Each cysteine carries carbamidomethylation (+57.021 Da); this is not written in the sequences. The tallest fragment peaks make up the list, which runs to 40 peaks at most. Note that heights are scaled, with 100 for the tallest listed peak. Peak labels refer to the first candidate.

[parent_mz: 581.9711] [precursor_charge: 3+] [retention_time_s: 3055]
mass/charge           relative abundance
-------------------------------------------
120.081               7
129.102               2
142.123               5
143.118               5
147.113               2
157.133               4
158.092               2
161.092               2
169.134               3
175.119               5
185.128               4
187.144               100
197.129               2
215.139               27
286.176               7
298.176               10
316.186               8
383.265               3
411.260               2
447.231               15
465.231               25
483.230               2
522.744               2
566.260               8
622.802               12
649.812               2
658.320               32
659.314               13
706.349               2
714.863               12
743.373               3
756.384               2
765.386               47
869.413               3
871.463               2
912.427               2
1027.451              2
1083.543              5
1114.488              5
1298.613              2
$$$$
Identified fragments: internal IA-CO = 157.133; y(1)-NH3+ = 158.092; y(1)+ = 175.119; internal IA = 185.128; a(2)+ = 187.144; b(2)-H2O+ = 197.129; b(2)+ = 215.139; internal TIA = 286.176; b(3)-H2O+ = 298.176; b(3)+ = 316.186; b(4)-H2O+ = 411.260; y(4)+ = 447.231; y(9)++ = 465.231; internal RPDN = 483.230; y(10)++ = 522.744; y(11)++ = 566.260; y(12)++ = 622.802; y(13)-NH3++ = 649.812; y(13)++ = 658.320; y(6)+ = 659.314; y(14)++ = 714.863; y(15)-H2O++ = 756.384; y(15)++ = 765.386; y(9)-NH3+ = 912.427; y(10)-NH3+ = 1027.451; y(11)-NH3+ = 1114.488; y(13)-NH3+ = 1298.613
ID: TITIALSDGGRPDNTGR (prob. 99%)
Modified residues: none | Chemical formula: C71H122N24O27 | Precursor mass error: +0.2 ppm | Explained intensity: 89% | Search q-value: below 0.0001 | Protein match: Alanine--tRNA ligase (AARS, A0A8C4ETP0) | Precursor neutral mass: 1742.891 Da | Residues the ladder does not order: T1-I2, G9-R11, P12-D13, N14-G16

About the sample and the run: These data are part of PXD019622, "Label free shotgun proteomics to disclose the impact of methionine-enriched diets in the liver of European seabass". Sample: Dicentrarchus labrax. Recorded for this sample: material: liver; time: 85 days of feeding. enzyme=trypsin. Spectrometer: Q Exactive.